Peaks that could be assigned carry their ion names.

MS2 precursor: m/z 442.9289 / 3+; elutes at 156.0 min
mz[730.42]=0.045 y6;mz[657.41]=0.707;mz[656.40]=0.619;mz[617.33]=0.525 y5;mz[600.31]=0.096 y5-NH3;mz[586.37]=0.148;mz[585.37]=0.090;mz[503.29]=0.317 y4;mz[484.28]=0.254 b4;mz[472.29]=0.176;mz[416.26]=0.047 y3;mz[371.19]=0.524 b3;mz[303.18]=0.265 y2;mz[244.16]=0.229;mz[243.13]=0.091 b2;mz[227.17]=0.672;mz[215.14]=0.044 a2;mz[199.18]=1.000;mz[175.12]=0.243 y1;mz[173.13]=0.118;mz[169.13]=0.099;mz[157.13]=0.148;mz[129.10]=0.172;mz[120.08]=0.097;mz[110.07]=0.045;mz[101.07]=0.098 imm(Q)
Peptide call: LEQILLNSLQR, probability 99%
PTMs: none; Elemental formula: C58H103N17O18; Calculated mass: 1325.7667 Da; Bond coverage: 9 of 10; Protein match: Flagellar biosynthesis protein FlhA (flhA, Q88EV8); Organism: Pseudomonas putida; Precursor neutral mass: 1325.765 Da; Residues whose order the peaks leave open: L1-E2

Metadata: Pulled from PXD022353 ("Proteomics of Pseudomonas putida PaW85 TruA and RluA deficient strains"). The sample analysed here came from Pseudomonas putida KT2440. Sample details: strain: PaW85 (KT2440 isogenic); material: whole cells; genotype: rluA deletion; medium: M9 glucose + casamino acids; time: mid-log phase. Proteolysis was carried out with trypsin. Which instrument? LTQ Orbitrap XL.